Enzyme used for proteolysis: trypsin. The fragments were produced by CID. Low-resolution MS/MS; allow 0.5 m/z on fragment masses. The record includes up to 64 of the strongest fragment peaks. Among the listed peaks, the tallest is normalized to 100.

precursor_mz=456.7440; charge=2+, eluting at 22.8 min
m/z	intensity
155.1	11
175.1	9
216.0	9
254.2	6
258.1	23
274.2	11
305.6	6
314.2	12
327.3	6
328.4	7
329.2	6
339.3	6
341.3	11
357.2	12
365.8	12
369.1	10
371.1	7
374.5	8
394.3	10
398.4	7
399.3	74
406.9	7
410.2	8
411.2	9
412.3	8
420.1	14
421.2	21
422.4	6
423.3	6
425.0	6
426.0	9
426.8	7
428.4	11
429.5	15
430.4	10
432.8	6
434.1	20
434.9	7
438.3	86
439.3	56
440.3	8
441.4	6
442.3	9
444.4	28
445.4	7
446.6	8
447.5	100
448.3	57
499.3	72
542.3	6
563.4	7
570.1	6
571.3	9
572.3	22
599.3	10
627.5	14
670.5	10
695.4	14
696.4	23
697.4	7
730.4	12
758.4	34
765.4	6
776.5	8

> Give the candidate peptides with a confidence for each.
FR[Label:13C(6)15N(4)]GSNWK[Label:13C(6)15N(2)] (very strong)

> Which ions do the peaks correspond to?
155.1: y1 +K[Label:13C(6)15N(2)]
341.3: y2 +W
542.3: y4 +SN
599.3: y5 +G
765.4: y6 +R[Label:13C(6)15N(4)]
314.2: b2 +FR[Label:13C(6)15N(4)]
572.3: b5 +GSN
758.4: b6 +W
730.4: a6
447.5: prec-H2O++